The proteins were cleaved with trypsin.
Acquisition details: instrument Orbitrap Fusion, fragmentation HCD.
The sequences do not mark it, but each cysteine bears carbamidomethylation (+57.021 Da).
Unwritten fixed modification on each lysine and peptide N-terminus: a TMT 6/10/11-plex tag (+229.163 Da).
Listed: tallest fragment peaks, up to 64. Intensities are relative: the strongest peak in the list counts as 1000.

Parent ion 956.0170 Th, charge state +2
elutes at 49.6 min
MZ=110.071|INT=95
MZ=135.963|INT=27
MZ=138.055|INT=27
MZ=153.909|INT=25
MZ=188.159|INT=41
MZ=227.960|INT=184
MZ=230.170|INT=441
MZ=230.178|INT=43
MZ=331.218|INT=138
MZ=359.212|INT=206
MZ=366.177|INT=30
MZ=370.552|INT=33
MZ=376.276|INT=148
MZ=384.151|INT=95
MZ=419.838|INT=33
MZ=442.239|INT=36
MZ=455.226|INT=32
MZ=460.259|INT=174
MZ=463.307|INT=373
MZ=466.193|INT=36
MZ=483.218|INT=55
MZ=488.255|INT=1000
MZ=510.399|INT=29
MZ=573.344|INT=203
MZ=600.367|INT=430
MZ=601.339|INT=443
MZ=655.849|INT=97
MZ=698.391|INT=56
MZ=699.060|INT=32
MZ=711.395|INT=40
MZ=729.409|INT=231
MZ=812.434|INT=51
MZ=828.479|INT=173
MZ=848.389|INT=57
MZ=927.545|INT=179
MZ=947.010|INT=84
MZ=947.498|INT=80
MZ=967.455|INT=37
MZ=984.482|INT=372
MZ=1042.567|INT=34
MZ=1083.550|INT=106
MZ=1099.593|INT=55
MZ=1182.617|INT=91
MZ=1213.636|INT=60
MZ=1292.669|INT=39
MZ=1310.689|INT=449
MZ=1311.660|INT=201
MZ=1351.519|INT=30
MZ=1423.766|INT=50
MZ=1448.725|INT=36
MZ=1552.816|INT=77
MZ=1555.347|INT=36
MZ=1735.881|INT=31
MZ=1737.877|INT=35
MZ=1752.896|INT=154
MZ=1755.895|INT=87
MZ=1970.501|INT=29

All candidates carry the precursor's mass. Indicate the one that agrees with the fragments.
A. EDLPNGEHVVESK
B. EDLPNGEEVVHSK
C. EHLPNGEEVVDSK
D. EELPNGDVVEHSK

The answer is D. Count of matched b and y ions: 7 for A, 9 for B, 5 for C and 23 for D.

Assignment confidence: 99%
Explained peaks:
ion	m/z
y1+	376.276
y2+	463.307
y3+	600.367
y4+	729.409
y5+	828.479
y6+	927.545
y7+	1042.567
y8+	1099.593
y9+	1213.636
y10+	1310.689
y10++	655.849
y11+	1423.766
y12+	1552.816
b1+	359.212
b2+	488.255
b3+	601.339
b4+	698.391
b5+	812.434
b7+	984.482
b8+	1083.550
b9+	1182.617
b10+	1311.660
b11+	1448.725
y4-H2O+	711.395
y10-H2O+	1292.669
b7-NH3+	967.455
a1+	331.218
a2+	460.259
a3+	573.344
precursor-H2O++	947.010
precursor-NH3++	947.498
int. VEH	366.177
int. PNGD	384.151
int. PNGDV	483.218
immonium H	110.071
intact tag	230.170